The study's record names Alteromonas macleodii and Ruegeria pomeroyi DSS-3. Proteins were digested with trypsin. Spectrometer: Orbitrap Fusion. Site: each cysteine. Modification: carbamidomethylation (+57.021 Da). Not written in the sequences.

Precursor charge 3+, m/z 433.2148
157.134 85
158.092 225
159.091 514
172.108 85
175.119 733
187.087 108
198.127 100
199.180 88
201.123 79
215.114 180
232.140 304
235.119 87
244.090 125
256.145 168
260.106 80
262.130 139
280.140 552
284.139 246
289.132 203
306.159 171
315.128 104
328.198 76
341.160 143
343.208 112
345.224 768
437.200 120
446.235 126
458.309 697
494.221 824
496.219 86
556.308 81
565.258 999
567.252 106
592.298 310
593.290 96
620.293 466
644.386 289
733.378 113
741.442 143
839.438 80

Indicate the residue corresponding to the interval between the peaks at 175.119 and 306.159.
The spacing comes out at 131.040. That corresponds to methionine (M), residue mass 131.040.

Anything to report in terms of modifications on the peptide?
Nope.

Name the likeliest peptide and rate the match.
AAHPGWIAGMMR (secure, 99%)

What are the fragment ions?
158.092 -> y1-17; 159.091 -> immonium W; 175.119 -> y1; 235.119 -> internal HP; 260.106 -> internal AGM; 262.130 -> b3-18; 280.140 -> b3; 289.132 -> y2-17; 306.159 -> y2; 341.160 -> internal PGW; 437.200 -> y3; 494.221 -> y4; 565.258 -> y5; 592.298 -> a6; 620.293 -> b6; 733.378 -> b7
Probable co-eluting peptide: LKDQAPWIIGR [z=3] - 232.140 -> y2; 345.224 -> y3; 458.309 -> y4; 556.308 -> b5; 644.386 -> y5; 741.442 -> y6; 839.438 -> b7